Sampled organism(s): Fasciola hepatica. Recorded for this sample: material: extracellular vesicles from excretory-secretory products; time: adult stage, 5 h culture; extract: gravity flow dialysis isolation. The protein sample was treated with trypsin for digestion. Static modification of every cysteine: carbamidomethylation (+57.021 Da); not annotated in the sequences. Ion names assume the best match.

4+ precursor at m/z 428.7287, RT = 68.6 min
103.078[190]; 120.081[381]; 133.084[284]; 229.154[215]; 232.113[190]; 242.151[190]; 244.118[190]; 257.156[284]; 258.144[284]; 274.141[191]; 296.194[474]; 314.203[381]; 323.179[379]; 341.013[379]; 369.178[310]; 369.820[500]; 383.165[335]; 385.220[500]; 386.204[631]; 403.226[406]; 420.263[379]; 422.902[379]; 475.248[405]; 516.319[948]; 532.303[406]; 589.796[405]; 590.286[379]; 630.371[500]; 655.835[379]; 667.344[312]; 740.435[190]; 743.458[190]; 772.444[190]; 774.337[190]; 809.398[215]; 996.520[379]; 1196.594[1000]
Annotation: [(403.226, "y3"), (516.319, "y4"), (590.286, "y9 2+"), (1196.594, "b10"), (258.144, "y2-NH3"), (385.220, "y3-H2O"), (386.204, "y3-NH3"), (589.796, "b10-H2O 2+"), (120.081, "immonium F")]
Putative peptide: HGIPKEWFSNLQQK - weak, 60% or anything else - weak, 40%